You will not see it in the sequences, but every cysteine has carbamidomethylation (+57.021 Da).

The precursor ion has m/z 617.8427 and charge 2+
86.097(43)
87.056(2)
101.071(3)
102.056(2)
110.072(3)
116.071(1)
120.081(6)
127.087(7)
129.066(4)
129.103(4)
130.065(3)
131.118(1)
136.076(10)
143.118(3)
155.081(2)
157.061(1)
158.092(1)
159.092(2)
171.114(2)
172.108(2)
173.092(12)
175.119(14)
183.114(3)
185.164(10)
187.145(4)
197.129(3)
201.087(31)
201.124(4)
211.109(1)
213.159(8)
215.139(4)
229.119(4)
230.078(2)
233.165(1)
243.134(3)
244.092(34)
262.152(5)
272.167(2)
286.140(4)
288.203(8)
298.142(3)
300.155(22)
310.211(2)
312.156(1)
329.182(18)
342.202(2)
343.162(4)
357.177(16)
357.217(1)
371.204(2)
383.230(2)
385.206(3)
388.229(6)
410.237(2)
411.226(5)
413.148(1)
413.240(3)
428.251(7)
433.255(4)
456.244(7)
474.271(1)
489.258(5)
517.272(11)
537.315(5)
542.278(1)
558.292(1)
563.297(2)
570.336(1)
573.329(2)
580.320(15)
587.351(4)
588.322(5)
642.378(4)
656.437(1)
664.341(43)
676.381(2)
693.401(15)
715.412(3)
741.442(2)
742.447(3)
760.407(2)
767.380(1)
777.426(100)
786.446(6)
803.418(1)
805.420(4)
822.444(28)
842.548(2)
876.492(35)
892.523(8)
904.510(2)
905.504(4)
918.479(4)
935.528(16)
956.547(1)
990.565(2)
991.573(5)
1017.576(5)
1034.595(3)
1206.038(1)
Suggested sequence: AEVIELFK[Carbamyl]SR
ID confidence: very likely, 90%
Modifications: carbamylation on K8 | Formula: C55H91N15O17 | Calculated mass: 1233.6717 Da | Share of listed intensity explained: 33% | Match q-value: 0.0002 | From protein: Threonine--tRNA ligase (thrS, Q9I099)
Interpreted peaks: 175.119 = y1; 262.152 = y2; 433.255 = y3; 580.320 = y4; 693.401 = y5; 822.444 = y6; 935.528 = y7; 1034.595 = y8; 201.087 = b2; 300.155 = b3; 413.240 = b4; 542.278 = b5; 158.092 = y1-NH3; 563.297 = y4-NH3; 676.381 = y5-NH3; 805.420 = y6-NH3; 1017.576 = y8-NH3; 173.092 = a2; 342.202 = internal-EVI; 86.097 = imm(L/I); 102.056 = imm(E); 120.081 = imm(F)

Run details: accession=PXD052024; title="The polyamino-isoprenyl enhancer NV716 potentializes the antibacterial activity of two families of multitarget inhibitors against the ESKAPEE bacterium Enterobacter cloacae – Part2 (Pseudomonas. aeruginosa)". Sample source (organism): Pseudomonas aeruginosa BWHPSA046. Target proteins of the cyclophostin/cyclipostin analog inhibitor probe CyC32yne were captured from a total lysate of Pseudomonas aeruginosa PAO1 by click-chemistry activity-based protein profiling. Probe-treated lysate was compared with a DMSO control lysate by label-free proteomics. Sample conditions: strain: PAO1; material: total cell lysate; extract: streptavidin enrichment of desthiobiotin-clicked proteins. The enzyme used for digestion was trypsin. Data acquired on Q Exactive Plus. Note that fragments of known charge are reported as if singly charged.